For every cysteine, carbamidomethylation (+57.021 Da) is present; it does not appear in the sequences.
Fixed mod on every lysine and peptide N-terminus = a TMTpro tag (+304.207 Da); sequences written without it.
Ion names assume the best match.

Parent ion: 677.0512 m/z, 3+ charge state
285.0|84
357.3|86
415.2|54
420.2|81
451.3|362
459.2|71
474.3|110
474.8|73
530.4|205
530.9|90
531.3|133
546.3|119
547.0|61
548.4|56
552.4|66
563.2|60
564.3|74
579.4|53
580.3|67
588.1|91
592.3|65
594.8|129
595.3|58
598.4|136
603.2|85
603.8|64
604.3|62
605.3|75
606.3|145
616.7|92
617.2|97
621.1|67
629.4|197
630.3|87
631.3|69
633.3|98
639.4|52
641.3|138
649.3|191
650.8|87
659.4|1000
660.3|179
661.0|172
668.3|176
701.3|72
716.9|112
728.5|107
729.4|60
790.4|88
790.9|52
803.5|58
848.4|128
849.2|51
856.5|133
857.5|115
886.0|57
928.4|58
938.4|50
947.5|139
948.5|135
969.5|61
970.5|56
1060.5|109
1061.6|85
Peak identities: y(4) (530.4), y(5) (629.4), y(6) (728.5), y(7) (856.5), y(8) (969.5), y(11)++ (649.3), b(2) (563.2), b(5) (848.4), b(6) (947.5), b(7) (1060.5), b(7)++ (530.9), b(3)-NH3 (659.4), y(5) iso1 (630.3), b(3)-NH3 iso1 (660.3), y(6) iso1 (729.4), b(5) iso1 (849.2), b(7) iso1 (1061.6)
Shortlist:
#1 EELGDVLLQVVFHAR 0.99
Mods: only the fixed ones
Theoretical neutral mass: 2028.1329 Da
Precursor mass error: -0.5 ppm
Explained intensity: 40%
Backbone bonds with an ion: 9 of 14
Precursor neutral mass: 2028.132 Da

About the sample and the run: The biological material was derived from Streptomyces formicae. For digestion, trypsin was used. The measurements used Orbitrap Eclipse as the mass spectrometer and CID for fragmentation. Fragment masses are of low resolution, good to about 0.5 m/z.